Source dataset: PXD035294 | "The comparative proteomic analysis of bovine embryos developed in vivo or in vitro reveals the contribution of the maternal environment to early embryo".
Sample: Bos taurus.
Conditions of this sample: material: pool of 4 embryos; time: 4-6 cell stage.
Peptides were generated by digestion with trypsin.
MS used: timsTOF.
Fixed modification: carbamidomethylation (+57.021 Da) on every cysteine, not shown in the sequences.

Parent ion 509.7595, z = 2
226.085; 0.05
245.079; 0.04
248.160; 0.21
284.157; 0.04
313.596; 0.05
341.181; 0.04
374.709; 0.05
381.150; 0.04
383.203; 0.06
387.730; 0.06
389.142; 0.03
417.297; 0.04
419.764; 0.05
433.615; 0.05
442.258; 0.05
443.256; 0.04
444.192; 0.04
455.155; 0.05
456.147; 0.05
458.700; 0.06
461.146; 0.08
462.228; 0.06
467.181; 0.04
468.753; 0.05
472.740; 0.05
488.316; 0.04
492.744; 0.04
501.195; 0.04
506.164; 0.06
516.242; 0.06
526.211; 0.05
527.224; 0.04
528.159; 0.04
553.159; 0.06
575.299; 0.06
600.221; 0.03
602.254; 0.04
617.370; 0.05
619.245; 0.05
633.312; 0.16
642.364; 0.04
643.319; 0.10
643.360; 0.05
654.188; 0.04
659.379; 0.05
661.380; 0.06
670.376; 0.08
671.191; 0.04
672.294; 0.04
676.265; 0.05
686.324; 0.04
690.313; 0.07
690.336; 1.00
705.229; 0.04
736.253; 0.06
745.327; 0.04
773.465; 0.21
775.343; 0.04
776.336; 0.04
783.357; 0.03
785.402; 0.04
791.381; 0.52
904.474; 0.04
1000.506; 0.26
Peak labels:
248.160: y(2) +TK
633.312: y(7)
690.336: y(8) +G
791.381: y(9) +T
904.474: y(10) +L
672.294: b(9)
443.256: y(5)-H2O
472.740: y(11)-NH3^2
Hits:
#1 GGLTGGDGGVTK (0.99)
Modified residues: none
Monoisotopic mass: 1017.5091 Da
Precursor mass error: -4.6 ppm
Species: Bos taurus
Observed mass: 1017.504 Da